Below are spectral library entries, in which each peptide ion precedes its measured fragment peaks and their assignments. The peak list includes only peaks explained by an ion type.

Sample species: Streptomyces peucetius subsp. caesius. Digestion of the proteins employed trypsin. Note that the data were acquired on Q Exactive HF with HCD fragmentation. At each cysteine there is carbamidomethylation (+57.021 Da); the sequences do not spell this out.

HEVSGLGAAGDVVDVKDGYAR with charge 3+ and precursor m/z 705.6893
158.092	8	y1-17
169.097	11	int. VS-18
171.112	8	int. GL
175.119	46	y1
187.107	14	int. VS
201.124	42	int. EV-28
215.102	9	int. DV
229.118	34	int. EV
239.114	39	a2
240.134	14	int. SGL-18
244.093	28	int. AGD
246.156	11	y2
249.099	31	b2-18
258.144	16	int. SGL
267.109	78	b2
272.122	9	int. GDV
315.165	8	int. SGLG
348.167	45	b3-18
355.184	9	y6(2+)
366.176	16	b3
376.190	14	b8(2+)
404.717	18	y7(2+)
411.705	9	b9(2+)
453.202	8	b4
462.232	14	y8(2+)
466.241	100	y4
510.229	13	b5
511.767	14	y9(2+)
581.268	60	y5
623.308	27	b6
680.335	33	b7
682.843	8	y13(2+)
709.362	53	y6
751.376	53	b8
808.429	52	y7
822.402	12	b9
923.455	73	y8
994.461	57	b11
1022.529	60	y9
1121.583	15	y10
1236.617	14	y11
1293.651	35	y12
1492.734	12	y15
Match probability: 99%